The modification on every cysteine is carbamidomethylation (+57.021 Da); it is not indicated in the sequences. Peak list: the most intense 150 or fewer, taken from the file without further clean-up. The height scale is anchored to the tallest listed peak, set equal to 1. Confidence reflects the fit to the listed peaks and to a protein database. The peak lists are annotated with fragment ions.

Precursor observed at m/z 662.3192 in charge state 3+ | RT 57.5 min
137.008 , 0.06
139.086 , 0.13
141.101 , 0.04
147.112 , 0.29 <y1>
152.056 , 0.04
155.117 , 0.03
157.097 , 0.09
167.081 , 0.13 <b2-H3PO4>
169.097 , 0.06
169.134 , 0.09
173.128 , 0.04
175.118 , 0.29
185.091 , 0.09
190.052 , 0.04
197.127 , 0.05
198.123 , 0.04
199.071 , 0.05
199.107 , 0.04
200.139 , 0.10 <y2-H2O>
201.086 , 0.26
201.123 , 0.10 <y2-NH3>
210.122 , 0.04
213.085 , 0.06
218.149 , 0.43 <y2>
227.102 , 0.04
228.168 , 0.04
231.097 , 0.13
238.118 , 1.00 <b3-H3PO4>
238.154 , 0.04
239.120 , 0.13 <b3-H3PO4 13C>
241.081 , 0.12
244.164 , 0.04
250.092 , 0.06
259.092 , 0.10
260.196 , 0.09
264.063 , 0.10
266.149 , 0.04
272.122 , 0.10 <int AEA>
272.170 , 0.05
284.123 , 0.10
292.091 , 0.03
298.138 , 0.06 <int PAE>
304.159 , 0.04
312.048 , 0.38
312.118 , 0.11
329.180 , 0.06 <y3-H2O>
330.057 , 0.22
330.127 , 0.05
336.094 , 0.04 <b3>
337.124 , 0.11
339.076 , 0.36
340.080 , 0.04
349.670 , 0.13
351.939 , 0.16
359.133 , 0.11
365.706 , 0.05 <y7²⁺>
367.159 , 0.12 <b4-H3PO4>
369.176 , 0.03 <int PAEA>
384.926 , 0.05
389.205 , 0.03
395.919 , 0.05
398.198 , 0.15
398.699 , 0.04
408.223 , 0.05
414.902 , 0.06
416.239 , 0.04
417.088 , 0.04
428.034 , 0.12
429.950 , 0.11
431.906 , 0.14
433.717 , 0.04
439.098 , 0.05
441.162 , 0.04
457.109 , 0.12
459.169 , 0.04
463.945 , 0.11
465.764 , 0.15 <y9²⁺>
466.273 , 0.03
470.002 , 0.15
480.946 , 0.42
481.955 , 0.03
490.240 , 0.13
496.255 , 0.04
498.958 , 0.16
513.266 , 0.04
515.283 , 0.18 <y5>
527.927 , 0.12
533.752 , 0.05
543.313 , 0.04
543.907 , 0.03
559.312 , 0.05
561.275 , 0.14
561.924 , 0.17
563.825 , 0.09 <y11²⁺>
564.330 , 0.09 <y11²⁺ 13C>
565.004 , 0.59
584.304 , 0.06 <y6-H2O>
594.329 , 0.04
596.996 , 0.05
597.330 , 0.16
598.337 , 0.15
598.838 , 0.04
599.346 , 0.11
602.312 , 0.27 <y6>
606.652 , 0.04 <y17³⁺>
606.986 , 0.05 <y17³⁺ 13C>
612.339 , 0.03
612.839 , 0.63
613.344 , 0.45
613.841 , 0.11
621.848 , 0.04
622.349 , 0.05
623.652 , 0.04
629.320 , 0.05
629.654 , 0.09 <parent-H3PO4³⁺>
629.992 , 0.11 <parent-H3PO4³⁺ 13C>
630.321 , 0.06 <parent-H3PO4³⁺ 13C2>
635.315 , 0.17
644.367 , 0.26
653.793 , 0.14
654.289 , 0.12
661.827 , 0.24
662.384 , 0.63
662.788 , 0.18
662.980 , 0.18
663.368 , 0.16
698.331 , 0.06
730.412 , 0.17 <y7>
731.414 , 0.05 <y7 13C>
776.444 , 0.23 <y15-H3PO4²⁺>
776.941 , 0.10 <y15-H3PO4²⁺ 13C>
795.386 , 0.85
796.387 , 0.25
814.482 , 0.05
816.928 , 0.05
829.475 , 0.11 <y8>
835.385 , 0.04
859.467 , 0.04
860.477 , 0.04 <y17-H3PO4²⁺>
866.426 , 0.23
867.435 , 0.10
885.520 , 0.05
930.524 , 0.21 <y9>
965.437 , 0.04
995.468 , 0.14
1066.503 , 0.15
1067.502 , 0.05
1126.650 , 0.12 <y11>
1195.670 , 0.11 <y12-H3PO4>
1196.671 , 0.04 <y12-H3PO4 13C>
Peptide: S[+79.9663]PAEVKS[+79.9663]PVTVKSPAEAK (prob. 99%)
Modified residues: phosphorylation on S1 and phosphorylation on S7; Molecular formula: C80H139N21O33P2; Calculated monoisotopic mass: 1983.9319 Da; Precursor error: +1.9 ppm; Matched intensity: 27%; Backbone bonds with an ion: 10 of 17; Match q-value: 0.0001; Observed mass: 1983.936 Da
Likely interfering peptide: EEAEAPHAWER (2+, m/z 662.80): y1 175.118, b2 259.092, y2 304.159, b3 330.127, b4 459.169, y3 490.240, y4 561.275, y5 698.331, y6 795.386, y7 866.426, y8 995.468, y9 1066.503

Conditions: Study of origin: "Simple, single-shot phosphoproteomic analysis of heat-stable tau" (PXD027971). Species in the dataset: Macaca mulatta and Rattus norvegicus. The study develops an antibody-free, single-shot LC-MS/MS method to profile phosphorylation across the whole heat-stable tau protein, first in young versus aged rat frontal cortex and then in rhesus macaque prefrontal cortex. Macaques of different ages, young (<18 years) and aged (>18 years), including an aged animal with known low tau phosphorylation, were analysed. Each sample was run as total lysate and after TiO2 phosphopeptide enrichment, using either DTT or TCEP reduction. Digestion: trypsin. MS used: Q Exactive.